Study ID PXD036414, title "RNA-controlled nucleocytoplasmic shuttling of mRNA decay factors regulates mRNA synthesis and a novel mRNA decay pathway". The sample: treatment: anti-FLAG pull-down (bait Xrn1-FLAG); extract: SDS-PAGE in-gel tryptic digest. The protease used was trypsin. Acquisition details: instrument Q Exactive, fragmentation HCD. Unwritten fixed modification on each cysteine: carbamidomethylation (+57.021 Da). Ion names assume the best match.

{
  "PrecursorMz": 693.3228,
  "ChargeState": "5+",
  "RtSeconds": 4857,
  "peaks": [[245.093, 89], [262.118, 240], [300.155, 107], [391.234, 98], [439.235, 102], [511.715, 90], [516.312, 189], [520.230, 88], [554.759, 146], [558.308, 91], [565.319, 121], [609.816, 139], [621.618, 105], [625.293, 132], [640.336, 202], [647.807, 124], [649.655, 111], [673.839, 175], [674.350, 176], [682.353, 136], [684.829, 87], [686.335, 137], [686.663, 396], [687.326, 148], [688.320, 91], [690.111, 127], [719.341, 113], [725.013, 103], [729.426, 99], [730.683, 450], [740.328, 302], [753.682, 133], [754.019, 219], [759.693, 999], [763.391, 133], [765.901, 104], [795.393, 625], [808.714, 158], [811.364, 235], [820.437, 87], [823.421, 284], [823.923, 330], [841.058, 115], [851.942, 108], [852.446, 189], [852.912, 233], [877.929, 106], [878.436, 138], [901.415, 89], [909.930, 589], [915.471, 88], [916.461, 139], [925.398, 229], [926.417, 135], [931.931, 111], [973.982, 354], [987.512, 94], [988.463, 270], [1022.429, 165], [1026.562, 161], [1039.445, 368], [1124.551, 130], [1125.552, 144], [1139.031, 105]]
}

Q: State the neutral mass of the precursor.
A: 3461.578 Da, from (m/z − 1.00728) × 5.

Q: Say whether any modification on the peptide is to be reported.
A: No reportable modification.

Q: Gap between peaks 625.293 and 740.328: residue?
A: It works out to 115.035, which fits aspartate (D) (residue mass 115.027).

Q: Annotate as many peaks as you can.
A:
y(4) 516.31
y(6) 729.43
y(8) 987.51
y(9)^2 558.31
y(11)^2 682.35
y(14)^2 851.94
y(15)^2 916.46
y(16)^2 973.98
y(16)^3 649.66
y(18)^3 730.68
y(19)^2 1139.03
y(19)^3 759.69
y(20)^3 808.71
b(3) 439.24
b(5) 625.29
b(6) 740.33
b(7) 811.36
b(8) 925.40
b(9) 1039.45
b(9)^2 520.23
b(9)-17 1022.43
b(9)-17^2 511.72
int. NF 262.12
y(14)^2 M+1 852.45

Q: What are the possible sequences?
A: KFYGEDANNFSDQDETTHTFKEENVELVR - very high, 99%

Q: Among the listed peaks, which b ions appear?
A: b3, b5, b6, b7, b8 and b9.